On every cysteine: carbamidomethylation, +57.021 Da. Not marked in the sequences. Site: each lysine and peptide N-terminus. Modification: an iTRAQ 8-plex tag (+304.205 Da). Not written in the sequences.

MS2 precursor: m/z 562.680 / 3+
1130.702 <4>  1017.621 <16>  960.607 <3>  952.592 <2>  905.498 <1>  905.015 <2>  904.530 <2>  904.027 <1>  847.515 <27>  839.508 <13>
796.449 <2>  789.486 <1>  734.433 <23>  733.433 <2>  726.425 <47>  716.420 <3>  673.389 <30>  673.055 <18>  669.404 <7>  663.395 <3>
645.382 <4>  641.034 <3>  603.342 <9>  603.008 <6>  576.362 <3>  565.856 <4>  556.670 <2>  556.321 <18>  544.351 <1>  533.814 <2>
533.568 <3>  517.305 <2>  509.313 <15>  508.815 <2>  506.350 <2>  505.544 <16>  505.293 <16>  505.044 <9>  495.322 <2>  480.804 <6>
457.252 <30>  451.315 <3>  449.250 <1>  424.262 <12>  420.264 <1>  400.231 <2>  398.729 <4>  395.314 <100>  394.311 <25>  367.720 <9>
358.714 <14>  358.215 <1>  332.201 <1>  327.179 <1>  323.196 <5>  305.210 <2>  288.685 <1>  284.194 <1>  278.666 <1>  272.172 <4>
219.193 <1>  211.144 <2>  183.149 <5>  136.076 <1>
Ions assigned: 272.172 = y2 +PR, 400.231 = y3 +Q, 457.252 = y4 +G, 556.321 = y5 +V, 278.666 = y5^2, 669.404 = y6 +L, 726.425 = y7 +G, 839.508 = y8 +L, 420.264 = y8^2, 952.592 = y9 +L, 576.362 = b3 +SLA, 663.395 = b4 +S, 734.433 = b5 +A, 847.515 = b6 +L, 960.607 = b7 +L, 1017.621 = b8 +G, 1130.702 = b9 +L, 645.382 = b4-18, 716.420 = b5-18, 556.670 = parent-18^3, 284.194 = internal LLG, 305.210 = intact tag
ID: SLASALLGLVGQPR
Estimated probability: 99%
PTMs: only the fixed ones; Matched intensity: 39%; Backbone bonds with an ion: 10 of 13; Protein: Mitochondrial carrier (PTTT1_LOCUS53234, A0A8J9X8P5); Organism: Phaeodactylum tricornutum

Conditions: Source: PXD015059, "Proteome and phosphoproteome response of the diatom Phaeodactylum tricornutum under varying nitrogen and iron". The biological material was derived from Phaeodactylum tricornutum. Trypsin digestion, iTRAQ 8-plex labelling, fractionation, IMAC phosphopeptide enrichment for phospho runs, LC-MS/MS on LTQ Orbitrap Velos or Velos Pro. Conditions of this sample: material: cells. Proteolysis was carried out with trypsin. Measurements were performed with LTQ Orbitrap Velos as the instrument.